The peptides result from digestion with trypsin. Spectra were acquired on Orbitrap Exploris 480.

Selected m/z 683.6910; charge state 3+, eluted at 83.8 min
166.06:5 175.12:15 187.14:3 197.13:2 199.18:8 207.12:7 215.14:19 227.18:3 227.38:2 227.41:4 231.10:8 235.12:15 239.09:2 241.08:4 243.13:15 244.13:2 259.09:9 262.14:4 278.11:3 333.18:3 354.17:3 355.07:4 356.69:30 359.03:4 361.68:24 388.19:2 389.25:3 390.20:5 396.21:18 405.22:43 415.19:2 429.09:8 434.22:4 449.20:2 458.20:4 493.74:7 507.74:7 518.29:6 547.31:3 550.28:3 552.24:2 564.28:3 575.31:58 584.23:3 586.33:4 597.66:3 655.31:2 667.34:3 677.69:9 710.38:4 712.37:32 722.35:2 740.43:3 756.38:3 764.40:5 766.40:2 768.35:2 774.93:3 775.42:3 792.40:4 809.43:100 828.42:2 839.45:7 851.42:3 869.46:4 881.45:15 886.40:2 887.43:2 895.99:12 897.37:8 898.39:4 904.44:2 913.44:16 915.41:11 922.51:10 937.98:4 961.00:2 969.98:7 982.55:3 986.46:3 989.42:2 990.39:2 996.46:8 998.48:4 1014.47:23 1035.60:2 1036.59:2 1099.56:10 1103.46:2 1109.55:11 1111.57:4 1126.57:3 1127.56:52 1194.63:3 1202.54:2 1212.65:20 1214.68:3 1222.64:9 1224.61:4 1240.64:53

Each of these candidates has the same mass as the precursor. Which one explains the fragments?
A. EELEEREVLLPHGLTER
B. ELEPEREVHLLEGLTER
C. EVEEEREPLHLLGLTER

A
Looking at matched b and y ions, we get 19 for A, 8 for B and 6 for C.

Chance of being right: 99%
Explained peaks: {"y1": 175.12, "internal LT-CO": 187.14, "internal LT-H2O": 197.13, "internal LL-CO": 199.18, "internal PH-CO": 207.12, "internal LT": 215.14, "internal LL": 227.18, "a2": 231.10, "internal PH": 235.12, "b2-H2O": 241.08, "internal EL": 243.13, "b2": 259.09, "b3-H2O": 354.17, "y6++": 356.69, "y7-H2O++": 396.21, "internal EER": 415.19, "b7-H2O++": 449.20, "b7++": 458.20, "b8++": 507.74, "y4": 518.29, "y5": 575.31, "y15+++": 597.66, "precursor-H2O+++": 677.69, "y6": 712.37, "b6-H2O": 768.35, "y13++": 774.93, "y7-NH3": 792.40, "y7": 809.43, "y14++": 839.45, "y15++": 895.99, "b7": 915.41, "y8": 922.51, "b16++": 937.98, "b8-H2O": 996.46, "b8": 1014.47, "y9": 1035.60, "a9": 1099.56, "b9-H2O": 1109.55, "b9": 1127.56, "a10": 1212.65, "b10-H2O": 1222.64, "b10": 1240.64}